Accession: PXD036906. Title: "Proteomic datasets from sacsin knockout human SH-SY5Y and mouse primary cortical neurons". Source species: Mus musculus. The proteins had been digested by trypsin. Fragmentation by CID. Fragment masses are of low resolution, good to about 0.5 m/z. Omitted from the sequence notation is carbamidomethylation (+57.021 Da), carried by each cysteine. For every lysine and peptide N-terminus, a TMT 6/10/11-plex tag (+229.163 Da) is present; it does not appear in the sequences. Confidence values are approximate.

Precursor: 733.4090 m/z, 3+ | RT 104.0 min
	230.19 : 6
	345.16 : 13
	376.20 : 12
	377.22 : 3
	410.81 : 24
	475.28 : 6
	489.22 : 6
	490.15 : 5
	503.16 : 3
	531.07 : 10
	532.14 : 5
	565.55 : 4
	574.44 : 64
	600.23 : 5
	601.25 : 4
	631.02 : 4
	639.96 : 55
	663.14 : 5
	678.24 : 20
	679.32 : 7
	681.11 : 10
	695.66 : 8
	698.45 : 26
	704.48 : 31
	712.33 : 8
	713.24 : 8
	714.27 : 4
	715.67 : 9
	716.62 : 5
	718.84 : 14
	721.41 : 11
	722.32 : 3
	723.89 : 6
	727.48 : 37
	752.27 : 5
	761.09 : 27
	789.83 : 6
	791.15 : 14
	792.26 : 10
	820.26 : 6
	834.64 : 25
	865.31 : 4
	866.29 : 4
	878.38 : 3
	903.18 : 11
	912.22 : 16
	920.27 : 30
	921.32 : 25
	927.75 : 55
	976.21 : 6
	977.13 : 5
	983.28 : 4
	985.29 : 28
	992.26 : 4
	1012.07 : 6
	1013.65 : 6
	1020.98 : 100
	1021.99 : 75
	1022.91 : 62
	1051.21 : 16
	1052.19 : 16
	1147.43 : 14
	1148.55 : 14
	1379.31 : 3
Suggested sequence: DWFIEMPTESKK
Match confidence: 0.99
Mods: only the fixed ones
Error: -0.5 ppm
Share of listed intensity explained: 49%
Bonds covered: 10 of 11
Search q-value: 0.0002
Organism: Mus musculus
Observed mass: 2197.205 Da
Identified fragments:
376.20 y(1)+
820.26 y(3)+
410.81 y(3)++
475.28 y(4)++
1147.43 y(6)+
574.44 y(6)++
639.96 y(7)++
704.48 y(8)++
761.09 y(9)++
834.64 y(10)++
927.75 y(11)++
345.16 b(1)+
531.07 b(2)+
678.24 b(3)+
791.15 b(4)+
920.27 b(5)+
1051.21 b(6)+
1148.55 b(7)+
912.22 b(11)++
503.16 a(2)+
727.48 parent-H2O+++
377.22 y(1)+ 13C
532.14 b(2)+ 13C
679.32 b(3)+ 13C